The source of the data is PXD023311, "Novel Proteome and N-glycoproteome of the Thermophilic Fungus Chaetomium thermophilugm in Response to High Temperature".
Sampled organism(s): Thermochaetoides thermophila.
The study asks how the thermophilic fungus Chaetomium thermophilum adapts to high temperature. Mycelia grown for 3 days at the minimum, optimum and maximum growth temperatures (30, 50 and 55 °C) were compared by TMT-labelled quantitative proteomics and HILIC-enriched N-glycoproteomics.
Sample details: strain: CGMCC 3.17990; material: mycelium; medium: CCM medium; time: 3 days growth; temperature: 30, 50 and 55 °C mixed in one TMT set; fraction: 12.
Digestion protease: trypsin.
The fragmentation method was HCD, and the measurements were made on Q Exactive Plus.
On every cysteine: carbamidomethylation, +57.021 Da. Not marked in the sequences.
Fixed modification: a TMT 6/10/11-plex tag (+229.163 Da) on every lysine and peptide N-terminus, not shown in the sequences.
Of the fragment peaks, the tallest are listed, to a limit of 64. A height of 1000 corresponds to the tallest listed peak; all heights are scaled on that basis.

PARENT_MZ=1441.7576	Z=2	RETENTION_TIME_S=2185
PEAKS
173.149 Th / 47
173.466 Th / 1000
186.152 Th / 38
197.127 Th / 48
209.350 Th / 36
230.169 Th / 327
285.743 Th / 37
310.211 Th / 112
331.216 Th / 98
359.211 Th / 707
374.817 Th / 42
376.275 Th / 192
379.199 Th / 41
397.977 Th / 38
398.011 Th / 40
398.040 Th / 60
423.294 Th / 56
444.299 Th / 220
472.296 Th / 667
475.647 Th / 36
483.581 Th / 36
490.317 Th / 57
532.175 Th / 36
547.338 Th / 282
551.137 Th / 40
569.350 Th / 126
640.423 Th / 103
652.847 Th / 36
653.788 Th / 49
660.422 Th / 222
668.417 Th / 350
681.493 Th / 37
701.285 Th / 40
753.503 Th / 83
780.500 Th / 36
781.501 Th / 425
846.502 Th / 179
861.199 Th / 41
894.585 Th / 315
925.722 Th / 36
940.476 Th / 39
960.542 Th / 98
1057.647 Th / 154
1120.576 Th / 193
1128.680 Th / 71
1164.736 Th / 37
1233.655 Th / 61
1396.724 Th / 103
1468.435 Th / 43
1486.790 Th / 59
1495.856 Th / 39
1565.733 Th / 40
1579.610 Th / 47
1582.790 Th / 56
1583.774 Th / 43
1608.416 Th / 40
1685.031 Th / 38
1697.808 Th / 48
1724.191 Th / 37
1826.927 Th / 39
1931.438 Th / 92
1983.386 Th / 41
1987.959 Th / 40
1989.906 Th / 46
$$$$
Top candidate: EIPVLIYAGDADYICNWLGNK
Chance of being right: 99%
PTMs: only the fixed ones
Molecular formula: C127[13C]8H206N28[15N]2O37S
Calculated mass: 2881.5090 Da
Explained intensity: 69%
Bond coverage: 19 of 20
Residues whose order the peaks leave open: A11-D12
Peak assignments:
- y1+, 376.28
- y2+, 490.32
- y3+, 547.34
- y4+, 660.42
- y5+, 846.50
- y6+, 960.54
- y7+, 1120.58
- y8+, 1233.66
- y9+, 1396.72
- y11+, 1582.79
- y12+, 1697.81
- b1+, 359.21
- b2+, 472.30
- b3+, 569.35
- b4+, 668.42
- b5+, 781.50
- b6+, 894.59
- b7+, 1057.65
- b8+, 1128.68
- b12+, 1486.79
- a1+, 331.22
- a2+, 444.30
- a4+, 640.42
- a5+, 753.50
- PV internal, 197.13
- IPV internal, 310.21
- IPVL internal, 423.29
- cleaved tag, 230.17